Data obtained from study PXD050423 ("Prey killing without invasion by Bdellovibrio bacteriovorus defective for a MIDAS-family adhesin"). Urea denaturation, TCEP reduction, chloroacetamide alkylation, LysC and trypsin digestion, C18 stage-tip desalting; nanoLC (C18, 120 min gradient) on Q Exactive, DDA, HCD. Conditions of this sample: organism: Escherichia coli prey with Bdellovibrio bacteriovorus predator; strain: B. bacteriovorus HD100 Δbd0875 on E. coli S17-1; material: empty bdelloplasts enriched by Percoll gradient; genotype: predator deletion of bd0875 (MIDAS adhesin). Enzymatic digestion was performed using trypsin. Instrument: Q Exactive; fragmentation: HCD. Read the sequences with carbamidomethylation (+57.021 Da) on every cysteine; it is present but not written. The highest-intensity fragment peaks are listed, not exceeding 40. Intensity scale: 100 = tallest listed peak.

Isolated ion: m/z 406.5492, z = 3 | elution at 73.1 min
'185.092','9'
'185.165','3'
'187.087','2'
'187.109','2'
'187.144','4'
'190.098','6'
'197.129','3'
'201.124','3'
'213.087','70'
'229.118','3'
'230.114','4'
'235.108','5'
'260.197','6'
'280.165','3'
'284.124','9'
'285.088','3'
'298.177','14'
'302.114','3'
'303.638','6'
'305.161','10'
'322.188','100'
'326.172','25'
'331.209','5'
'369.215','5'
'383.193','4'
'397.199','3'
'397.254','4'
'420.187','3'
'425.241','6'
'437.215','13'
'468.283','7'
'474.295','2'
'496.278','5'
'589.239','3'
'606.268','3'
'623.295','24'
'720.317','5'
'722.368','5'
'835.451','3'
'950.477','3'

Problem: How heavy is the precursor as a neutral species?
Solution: 1216.626 Da, obtained as 3 × (m/z − 1.00728).

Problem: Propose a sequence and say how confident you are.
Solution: VAPDIVWDFR
Confidence: secure

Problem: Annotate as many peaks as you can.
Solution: {"185.09": "int. PD-CO", "201.12": "int. DI-CO", "213.09": "int. PD", "229.12": "int. DI", "284.12": "int. APD", "302.11": "int. WD", "303.64": "y4-NH3++", "305.16": "y2-NH3", "322.19": "y2", "326.17": "int. PDI", "383.19": "b4", "420.19": "y3-NH3", "425.24": "int. PDIV", "437.22": "y3", "468.28": "a5", "496.28": "b5", "606.27": "y4-NH3", "623.30": "y4", "722.37": "y5", "835.45": "y6", "950.48": "y7"}

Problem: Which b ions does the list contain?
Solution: b4 and b5.

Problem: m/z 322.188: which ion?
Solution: Peak m/z 322.188 -> y2: the last 2 residues (FR), charge 1+.